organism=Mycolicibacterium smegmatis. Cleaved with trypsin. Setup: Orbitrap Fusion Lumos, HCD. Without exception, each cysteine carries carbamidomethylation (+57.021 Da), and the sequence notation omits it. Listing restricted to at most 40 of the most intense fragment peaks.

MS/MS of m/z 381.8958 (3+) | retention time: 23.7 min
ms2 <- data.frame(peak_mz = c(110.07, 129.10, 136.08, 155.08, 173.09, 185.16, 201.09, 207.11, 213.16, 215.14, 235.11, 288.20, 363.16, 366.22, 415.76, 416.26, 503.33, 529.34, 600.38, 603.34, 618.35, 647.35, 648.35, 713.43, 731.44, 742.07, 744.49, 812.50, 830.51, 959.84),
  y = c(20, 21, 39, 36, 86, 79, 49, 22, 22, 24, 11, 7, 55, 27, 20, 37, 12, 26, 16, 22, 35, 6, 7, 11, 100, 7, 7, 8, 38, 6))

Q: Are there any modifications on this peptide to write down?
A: No, nothing to report.

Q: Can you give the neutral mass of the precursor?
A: The expression (m/z − 1.00728) × 3 evaluates to 1142.666 Da.

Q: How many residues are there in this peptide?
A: The peptide has 10 residues.

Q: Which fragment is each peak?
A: y_4 (503.33), y_5 +D (618.35), y_6 +L (731.44), y_6++ (366.22), y_7 +V (830.51), y_7++ (415.76), b_2 +AE (201.09), y_1-H2O (129.10), y_6-H2O (713.43), y_7-H2O (812.50), a_2 (173.09), internal-IV-CO (185.16), internal-IV (213.16)

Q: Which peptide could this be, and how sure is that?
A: AEIVLDRVTK
Assignment confidence: 99%
Other possibilities: none